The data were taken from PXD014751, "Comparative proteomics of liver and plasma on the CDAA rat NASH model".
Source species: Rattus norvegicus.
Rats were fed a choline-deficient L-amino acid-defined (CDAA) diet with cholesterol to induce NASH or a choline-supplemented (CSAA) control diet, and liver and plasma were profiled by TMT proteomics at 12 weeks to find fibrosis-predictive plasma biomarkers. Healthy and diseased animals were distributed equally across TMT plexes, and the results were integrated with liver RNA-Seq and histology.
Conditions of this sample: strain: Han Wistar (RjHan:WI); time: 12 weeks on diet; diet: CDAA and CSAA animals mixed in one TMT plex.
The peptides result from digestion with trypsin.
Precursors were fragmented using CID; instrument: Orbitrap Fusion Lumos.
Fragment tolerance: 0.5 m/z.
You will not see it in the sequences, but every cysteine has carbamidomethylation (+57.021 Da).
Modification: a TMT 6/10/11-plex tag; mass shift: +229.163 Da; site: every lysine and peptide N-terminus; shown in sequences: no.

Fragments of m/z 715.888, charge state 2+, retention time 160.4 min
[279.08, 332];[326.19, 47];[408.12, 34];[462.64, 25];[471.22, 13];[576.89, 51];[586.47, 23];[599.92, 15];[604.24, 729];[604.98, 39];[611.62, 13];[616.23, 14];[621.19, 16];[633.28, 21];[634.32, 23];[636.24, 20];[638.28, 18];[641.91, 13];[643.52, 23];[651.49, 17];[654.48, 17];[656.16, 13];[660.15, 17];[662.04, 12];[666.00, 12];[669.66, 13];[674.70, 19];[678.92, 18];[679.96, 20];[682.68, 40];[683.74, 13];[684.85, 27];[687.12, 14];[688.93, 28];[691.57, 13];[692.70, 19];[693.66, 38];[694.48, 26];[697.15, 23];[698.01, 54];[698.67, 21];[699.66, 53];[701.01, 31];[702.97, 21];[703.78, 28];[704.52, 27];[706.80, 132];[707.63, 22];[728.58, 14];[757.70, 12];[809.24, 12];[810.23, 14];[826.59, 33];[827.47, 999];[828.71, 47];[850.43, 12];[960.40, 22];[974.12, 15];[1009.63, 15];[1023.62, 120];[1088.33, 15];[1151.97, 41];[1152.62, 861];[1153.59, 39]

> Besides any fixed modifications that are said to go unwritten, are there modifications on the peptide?
Modifications to report: none.

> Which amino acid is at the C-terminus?
Y, tyrosine.

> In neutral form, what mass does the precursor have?
1429.761 Da = 2 × (m/z − 1.00728).

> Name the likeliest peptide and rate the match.
AAVEQVPVEPY (99%)

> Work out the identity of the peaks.
279.08,y2
408.12,y3
604.24,y5
706.80,prec-H2O(2+)
827.47,b6
960.40,y8
1023.62,b8
1152.62,b9
1153.59,b9 13C